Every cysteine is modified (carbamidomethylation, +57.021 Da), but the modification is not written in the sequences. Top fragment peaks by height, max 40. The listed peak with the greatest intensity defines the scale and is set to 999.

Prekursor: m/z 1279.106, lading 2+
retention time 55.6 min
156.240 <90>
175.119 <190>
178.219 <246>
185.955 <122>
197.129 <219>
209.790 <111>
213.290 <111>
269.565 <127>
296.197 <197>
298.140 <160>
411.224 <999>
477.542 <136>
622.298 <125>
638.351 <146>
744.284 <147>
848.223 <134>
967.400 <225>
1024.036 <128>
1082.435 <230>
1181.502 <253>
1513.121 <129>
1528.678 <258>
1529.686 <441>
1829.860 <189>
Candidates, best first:
- [+26.0157]-IGVDINYDISFIVDNACGQFDR 40%
- anything else 60%
Peaks accounted for:
m/z 411.224: b4
m/z 1529.686: y13 iso1
m/z 1528.678: y13
m/z 1181.502: y10
m/z 1082.435: y9
m/z 967.400: y8
m/z 197.129: b2
m/z 296.197: b3
m/z 175.119: y1
m/z 638.351: b6
m/z 622.298: y5

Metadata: The sample material stems from Flavobacterium johnsoniae UW101. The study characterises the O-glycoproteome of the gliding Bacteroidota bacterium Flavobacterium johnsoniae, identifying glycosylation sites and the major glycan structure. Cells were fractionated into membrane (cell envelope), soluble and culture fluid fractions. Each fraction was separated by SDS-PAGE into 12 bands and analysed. Protease used: trypsin. The mass spectrometer was Orbitrap Fusion Lumos.